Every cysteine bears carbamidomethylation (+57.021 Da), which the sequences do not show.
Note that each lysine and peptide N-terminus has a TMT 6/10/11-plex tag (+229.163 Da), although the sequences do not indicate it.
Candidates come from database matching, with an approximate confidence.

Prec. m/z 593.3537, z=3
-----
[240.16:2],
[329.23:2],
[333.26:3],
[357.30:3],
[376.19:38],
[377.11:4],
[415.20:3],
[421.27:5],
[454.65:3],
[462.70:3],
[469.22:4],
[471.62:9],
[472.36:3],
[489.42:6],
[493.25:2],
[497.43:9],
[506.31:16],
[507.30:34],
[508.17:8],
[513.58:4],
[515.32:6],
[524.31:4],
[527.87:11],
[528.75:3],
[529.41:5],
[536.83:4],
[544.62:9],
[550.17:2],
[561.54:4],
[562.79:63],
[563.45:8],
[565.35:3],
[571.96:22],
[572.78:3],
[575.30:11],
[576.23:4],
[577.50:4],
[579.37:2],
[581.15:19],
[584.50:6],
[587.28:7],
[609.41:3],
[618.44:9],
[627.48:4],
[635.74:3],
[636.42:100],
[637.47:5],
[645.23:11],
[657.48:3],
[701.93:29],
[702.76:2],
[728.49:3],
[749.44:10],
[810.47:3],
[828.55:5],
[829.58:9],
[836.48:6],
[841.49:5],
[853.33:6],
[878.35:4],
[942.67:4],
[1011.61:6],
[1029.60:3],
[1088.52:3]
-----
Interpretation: VALSQLTSLEMK (99%)
PTMs: only the fixed ones
Precursor mass error: -1.8 ppm
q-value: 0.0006
Organism: Homo sapiens
Residues whose order the peaks leave open: A2-Q5
Annotated peaks: 329.23 (b1), 376.19 (y1), 377.11 (y1 iso1), 421.27 (b6^2), 469.22 (y6^2), 471.62 (b7^2), 506.31 (b8-H2O^2), 507.30 (y2), 508.17 (y2 iso1), 515.32 (b8^2), 562.79 (b9-H2O^2), 571.96 (b9^2), 581.15 (y8-H2O^2 or y8-NH3^2), 618.44 (y3-H2O), 636.42 (y3 or b10^2), 701.93 (b11^2), 728.49 (b5), 749.44 (y4), 836.48 (y5), 841.49 (b6), 942.67 (b7), 1029.60 (b8)

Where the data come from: The material is from Homo sapiens. enzyme=trypsin. MS/MS on Orbitrap Fusion Lumos, fragmentation by CID. Fragments were measured at unit resolution, so match them within 0.5 m/z.